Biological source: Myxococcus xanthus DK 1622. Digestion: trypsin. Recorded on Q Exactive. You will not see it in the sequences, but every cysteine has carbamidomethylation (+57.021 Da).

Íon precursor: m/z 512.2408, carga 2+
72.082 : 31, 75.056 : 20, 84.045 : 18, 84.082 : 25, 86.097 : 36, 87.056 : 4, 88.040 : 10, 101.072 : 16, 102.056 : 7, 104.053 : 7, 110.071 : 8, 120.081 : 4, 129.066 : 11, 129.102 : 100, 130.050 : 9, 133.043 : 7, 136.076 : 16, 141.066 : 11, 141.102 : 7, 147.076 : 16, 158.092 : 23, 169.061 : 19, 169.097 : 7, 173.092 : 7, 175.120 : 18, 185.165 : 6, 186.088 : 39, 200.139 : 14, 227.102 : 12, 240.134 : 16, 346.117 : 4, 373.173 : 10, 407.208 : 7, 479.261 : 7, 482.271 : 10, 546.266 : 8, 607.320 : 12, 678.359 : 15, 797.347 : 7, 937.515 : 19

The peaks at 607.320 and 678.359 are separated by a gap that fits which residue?
They sit 71.039 apart, and that matches alanine (A) (residue mass 71.037).

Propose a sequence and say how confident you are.
CGQASITMR
Match confidence: 99%
Competing matches: none

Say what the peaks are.
* 84.045 = Q-NH3 immonium
* 86.097 = L/I immonium
* 101.072 = Q immonium
* 104.053 = M immonium
* 133.043 = a1
* 158.092 = y1-NH3
* 175.120 = y1
* 346.117 = b3
* 407.208 = y3
* 607.320 = y5
* 678.359 = y6

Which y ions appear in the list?
y1, y3, y5 and y6.

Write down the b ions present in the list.
b3.

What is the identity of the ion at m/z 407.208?
The ion observed at m/z 407.208 is y3. It represents the last 3 residues (TMR), charge 1+.